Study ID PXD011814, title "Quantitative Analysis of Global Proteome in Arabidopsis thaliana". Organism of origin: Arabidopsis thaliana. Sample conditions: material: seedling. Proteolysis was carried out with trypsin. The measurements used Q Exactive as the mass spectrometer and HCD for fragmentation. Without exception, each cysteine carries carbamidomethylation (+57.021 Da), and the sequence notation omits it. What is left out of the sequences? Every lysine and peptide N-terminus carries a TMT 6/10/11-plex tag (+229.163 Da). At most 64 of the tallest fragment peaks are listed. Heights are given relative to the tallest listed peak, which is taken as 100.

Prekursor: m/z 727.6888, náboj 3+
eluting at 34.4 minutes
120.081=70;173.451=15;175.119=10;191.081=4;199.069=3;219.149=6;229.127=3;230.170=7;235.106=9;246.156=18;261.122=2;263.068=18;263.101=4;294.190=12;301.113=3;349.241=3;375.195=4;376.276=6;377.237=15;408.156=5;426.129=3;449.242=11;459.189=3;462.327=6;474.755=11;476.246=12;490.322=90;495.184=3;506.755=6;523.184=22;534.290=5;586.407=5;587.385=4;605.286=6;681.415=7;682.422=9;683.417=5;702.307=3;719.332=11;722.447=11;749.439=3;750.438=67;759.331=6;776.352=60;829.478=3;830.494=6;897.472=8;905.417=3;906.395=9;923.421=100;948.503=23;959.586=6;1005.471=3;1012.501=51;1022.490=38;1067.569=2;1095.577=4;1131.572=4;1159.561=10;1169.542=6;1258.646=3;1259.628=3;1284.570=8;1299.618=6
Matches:
1) FLPYM[Oxidation]DFVFGNETEAR (very high)
Theoretical neutral mass: 2180.0451 Da | Precursor error: -0.3 ppm | Explained intensity: 82% | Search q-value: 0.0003 | Order not shown by the fragments: P3-Y4
Peak identities: 923.42 is y8+, 490.32 is b2+, 120.08 is imm(F), 750.44 is b4+, 776.35 is y7+, 1012.50 is b6+, 1022.49 is y9+, 948.50 is b6-CH4SO+, 523.18 is internal PYM[Oxidation]D, 263.07 is internal M[Oxidation]D, 246.16 is y2+, 377.24 is b1+, 476.25 is y4+, 722.45 is a4+, 719.33 is y6+, 1159.56 is b7+, 175.12 is y1+, 906.40 is y8-NH3+, 235.11 is internal DF-CO, 897.47 is b5+, 230.17 is cleaved tag, 462.33 is a2+, 605.29 is y5+, 759.33 is y7-NH3+, 408.16 is internal PYM[Oxidation], 1095.58 is b7-CH4SO+, 1131.57 is a7+, 263.10 is internal DF, 375.20 is y3+, 702.31 is y6-NH3+, 1005.47 is y9-NH3+, 905.42 is y8-H2O+, 229.13 is y2-NH3+, 1258.65 is b8+, 301.11 is internal GNE, 349.24 is a1+, 261.12 is internal PY